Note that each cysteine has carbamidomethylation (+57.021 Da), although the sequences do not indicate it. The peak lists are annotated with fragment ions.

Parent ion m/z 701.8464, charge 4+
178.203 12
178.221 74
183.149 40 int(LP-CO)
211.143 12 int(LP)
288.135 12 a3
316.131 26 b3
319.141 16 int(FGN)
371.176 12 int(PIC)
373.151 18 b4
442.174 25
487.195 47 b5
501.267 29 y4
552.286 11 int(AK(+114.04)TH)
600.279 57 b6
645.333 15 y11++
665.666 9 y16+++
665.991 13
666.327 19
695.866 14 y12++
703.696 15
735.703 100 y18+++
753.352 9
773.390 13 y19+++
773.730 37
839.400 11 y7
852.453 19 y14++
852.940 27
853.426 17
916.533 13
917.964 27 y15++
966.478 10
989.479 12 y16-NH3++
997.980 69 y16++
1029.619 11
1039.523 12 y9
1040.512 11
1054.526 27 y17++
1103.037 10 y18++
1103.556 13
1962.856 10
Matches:
1. (-17.03)-QGFGNLPICMAK(+114.04)THLSLSHNPEQK 99%
Theoretical neutral mass: 2803.3534 Da
Error: +1.1 ppm
Taxon: Homo sapiens
Order taken from the database: Q1-F3, A11-K12, H14-L15, S16-L17, S18-N20, P21-K24

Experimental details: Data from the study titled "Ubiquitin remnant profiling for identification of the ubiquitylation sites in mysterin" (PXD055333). This one is from Homo sapiens. Conditions of this sample: strain: HEK293T; material: cells; genotype: mysterin RING finger mutant (H4014N) overexpression; extract: K-ε-GG ubiquitin remnant peptide enrichment. Protease: trypsin. The mass spectrometer used was Orbitrap Fusion Lumos, with HCD as the fragmentation method.